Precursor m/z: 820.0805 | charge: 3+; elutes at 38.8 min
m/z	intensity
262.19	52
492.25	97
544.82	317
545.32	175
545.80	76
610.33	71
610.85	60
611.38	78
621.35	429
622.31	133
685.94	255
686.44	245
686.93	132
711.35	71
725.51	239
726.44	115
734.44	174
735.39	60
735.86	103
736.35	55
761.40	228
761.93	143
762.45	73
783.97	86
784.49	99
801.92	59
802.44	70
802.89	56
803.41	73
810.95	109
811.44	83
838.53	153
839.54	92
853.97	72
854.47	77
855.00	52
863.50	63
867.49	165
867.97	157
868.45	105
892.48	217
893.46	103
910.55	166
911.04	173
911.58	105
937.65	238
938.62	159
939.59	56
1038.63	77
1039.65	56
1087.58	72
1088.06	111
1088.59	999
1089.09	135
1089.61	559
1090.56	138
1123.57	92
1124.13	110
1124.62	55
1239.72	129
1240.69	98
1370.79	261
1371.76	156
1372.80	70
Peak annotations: {"y2 +SR": 262.19, "y4 +DD": 492.25, "y5 +E": 621.35, "y6 +I": 734.44, "y8 +AS": 892.48, "y10 +PV": 1088.59, "y10++": 544.82, "y11++ +M": 610.33, "y14++ +TSN": 761.40, "y15++ +V": 810.95, "y16++ +I": 867.49, "y20++": 1088.06, "y21++ +A": 1123.57, "b7": 725.51, "b8 +I": 838.53, "b9 +V": 937.65, "b10 +T": 1038.63, "b12 +SN": 1239.72, "b13 +M": 1370.79, "b13++": 685.94, "b15++ +PV": 783.97, "y7-H2O": 803.41, "y15-H2O++": 801.92, "b12-H2O++": 611.38, "b17-H2O++": 853.97, "b18-H2O++": 910.55, "y5 M+1": 622.31, "b7 M+1": 726.44, "y6 M+1": 735.39, "b8 M+1": 839.54, "y8 M+1": 893.46, "b9 M+1": 938.62, "b12 M+1": 1240.69, "b13 M+1": 1371.76}
Likeliest peptide: VLAPASWIVTSNMPVASIEDDSR (confidence 99%)
Chemical formula: C107H172N28O36S | Calculated mass: 2457.2210 Da | Precursor error: -0.5 ppm | Explained intensity: 63% | Bonds covered: 13 of 22 | Species: Bifidobacterium longum | Neutral mass: 2457.220 Da | Residues whose order the peaks leave open: V1-L2, P4-W7, S11-N12, P14-V15, A16-S17, S22-R23

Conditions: The study's record names Bifidobacterium longum subsp. infantis and Bifidobacterium longum subsp. infantis ATCC 15697 = JCM 1222 = DSM 20088. The study tests whether Bifidobacterium longum subsp. infantis can use the nitrogen in N-acetylglucosamine (NAG), an amino sugar residue of human milk oligosaccharides, as a nitrogen source. The type strain was grown in modified MRS with complex nitrogen, L-cysteine only, or L-cysteine plus NAG, in triplicate. Some cultures carried 15N-labeled NAG or 15N-labeled L-cysteine so that incorporation into the proteome could be tracked and compared. Mid-exponential cell pellets, PBS-washed, lysed in SDS and sonicated; S-Trap reduction, alkylation and trypsin digestion; ZipTip C18 cleanup; Easy-nLC 1000 nanoLC on Orbitrap Fusion, label-free, PEAKS search with 15N as a variable modification. Experimental condition: strain: ATCC 15697 (UMA 272); material: cells; medium: modified MRS with L-cysteine 0.03% only; time: mid-exponential phase. Peptides were produced with trypsin as the protease. MS used: Orbitrap Fusion. Expect fragment mass errors of up to 0.5 m/z.